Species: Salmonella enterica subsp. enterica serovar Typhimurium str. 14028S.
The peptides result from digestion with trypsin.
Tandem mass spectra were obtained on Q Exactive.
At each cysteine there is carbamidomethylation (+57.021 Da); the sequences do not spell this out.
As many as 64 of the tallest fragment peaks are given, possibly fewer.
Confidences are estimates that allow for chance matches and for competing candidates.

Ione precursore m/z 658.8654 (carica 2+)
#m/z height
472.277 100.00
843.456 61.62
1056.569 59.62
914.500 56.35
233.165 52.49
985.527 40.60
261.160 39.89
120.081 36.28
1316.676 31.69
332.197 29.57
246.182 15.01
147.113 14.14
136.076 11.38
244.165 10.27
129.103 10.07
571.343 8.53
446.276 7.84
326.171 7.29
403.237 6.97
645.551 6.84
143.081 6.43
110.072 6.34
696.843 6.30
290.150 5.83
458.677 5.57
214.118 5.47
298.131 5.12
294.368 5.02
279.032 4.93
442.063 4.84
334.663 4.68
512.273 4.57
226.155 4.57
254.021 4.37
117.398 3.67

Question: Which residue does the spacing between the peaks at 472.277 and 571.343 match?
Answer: A gap of 99.066 fits valine (V), residue mass 99.068.

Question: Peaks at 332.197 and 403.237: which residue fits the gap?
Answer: The residue mass of alanine (A) is 71.037, which matches the gap of 71.040.

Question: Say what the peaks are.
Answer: 120.081 imm F | 129.103 y1-H2O | 143.081 internal-AA | 147.113 y1 | 214.118 internal-AAA | 233.165 a2 | 246.182 y2 | 261.160 b2 | 290.150 internal-FAA | 326.171 internal-VPE | 332.197 b3 | 403.237 b4 | 472.277 y4 | 571.343 y5 | 843.456 y8 | 914.500 y9 | 985.527 y10 | 1056.569 y11

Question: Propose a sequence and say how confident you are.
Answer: LFAAAGQSVPEVK [very strong, 99%]

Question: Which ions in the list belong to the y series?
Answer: y1, y2, y4, y5, y8, y9, y10 and y11.

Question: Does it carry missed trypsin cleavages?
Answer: It has none.

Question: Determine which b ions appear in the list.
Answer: b2, b3 and b4.

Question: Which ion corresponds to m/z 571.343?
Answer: You are looking at y5 at m/z 571.343, which corresponds to the last 5 residues (VPEVK), charge 1+.